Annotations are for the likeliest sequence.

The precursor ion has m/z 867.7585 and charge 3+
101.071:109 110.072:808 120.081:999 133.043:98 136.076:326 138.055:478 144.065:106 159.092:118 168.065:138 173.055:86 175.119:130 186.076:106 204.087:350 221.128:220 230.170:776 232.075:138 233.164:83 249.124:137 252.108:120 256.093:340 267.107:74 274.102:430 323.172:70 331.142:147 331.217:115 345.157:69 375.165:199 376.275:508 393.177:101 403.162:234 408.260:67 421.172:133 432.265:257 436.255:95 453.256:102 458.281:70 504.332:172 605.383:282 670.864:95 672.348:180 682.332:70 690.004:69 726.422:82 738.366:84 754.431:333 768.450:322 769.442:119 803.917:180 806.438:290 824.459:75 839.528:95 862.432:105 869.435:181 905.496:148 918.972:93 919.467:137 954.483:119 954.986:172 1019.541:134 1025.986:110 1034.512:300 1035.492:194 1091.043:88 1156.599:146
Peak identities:
101.071 Imm-Q
110.072 Imm-H
120.081 Imm-F
133.043 Imm-C(cam)
136.076 Imm-Y
173.055 b2+
221.128 int(TF-CO)
230.170 tag ion
232.075 int(C[Carbamidomethyl]A)
249.124 int(TF)
252.108 int(HN)
256.093 b3-H2O+
267.107 int(HE)
274.102 b3+
331.142 int(C[Carbamidomethyl]AV)
345.157 int(IC[Carbamidomethyl]A)
376.275 y1+
393.177 a4+
403.162 b4-H2O+
421.172 b4+
453.256 y5++
504.332 y2+
605.383 y3+
670.864 y9++
768.450 y4+
803.917 y11++
869.435 y12++
905.496 y5+
918.972 y13++
919.467 y13++ iso1
954.483 y14++
954.986 y14++ iso1
1019.541 y6+
1025.986 y15-NH3++
1034.512 y15++
1091.043 y16++
1156.599 y7+
First choice: GDTFIC[Carbamidomethyl]AVMHEALHNHYTQK[TMT6plex], probability 99%
PTMs: carbamidomethylation on C6 and a TMT 6/10/11-plex tag on K20; Chemical formula: C111[13C]4H174N31[15N]O33S2; Mass error: +2.7 ppm; Share of listed intensity explained: 68%; Cleavages seen: 16 of 19; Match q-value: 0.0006; Residues the ladder does not order: G1-D2, H10-E11, A12-L13

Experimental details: Taxon: Canis lupus familiaris. Sample conditions: material: cerebrospinal fluid. Digest: trypsin. For these measurements the instrument was Q Exactive Plus.